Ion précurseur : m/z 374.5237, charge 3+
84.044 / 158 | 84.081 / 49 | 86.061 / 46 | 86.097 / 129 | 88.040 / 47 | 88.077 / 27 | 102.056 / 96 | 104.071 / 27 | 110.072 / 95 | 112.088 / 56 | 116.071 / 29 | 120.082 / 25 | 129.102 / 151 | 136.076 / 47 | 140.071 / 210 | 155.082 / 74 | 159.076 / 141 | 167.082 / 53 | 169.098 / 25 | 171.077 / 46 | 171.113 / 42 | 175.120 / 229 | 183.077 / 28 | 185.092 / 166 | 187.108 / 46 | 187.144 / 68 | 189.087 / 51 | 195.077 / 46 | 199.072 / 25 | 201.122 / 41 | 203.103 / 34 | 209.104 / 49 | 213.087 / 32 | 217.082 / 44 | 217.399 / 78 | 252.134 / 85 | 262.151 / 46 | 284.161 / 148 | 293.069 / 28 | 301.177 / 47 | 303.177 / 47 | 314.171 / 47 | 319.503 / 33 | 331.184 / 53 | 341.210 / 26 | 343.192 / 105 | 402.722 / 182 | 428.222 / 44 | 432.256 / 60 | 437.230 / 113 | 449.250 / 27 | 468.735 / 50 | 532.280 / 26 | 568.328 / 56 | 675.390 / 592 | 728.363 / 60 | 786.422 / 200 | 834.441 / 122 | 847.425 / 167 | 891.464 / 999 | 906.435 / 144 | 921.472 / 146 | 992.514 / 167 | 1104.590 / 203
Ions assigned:
| m/z | ion |
|---|---|
| 175.120 | y1 +R |
| 262.151 | y2 +S |
| 432.256 | y4 +GI |
| 675.390 | y6 +SR |
| 402.722 | y7^2 +E |
| 891.464 | y8 +S |
| 992.514 | y9 +T |
| 786.422 | y7-H2O |
| 437.230 | y8-H2O^2 |
| 213.087 | b2-H2O |
| 102.056 | a1 |
| 203.103 | a2 |
| 171.077 | int TS-H2O |
| 171.113 | int GI |
| 189.087 | int TS |
| 199.072 | int SE-H2O |
| 201.122 | int IS |
| 217.082 | int SE |
| 84.044 | imm. E-H2O |
| 86.097 | imm. L/I |
| 112.088 | imm. R-NH3 |
Possible identities:
* ETSESRGISR | 99%
Calculated mass: 1120.5473 Da
Bond coverage: 7 of 9
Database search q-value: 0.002
Organism: Homo sapiens
Residues the ladder does not order: S5-R6, G7-I8

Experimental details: This sample is of Homo sapiens origin. Experimental condition: extract: MHC class I immunoprecipitated peptides. These peptides were analyzed without prior protease digestion. Analysis was carried out on orbitrap.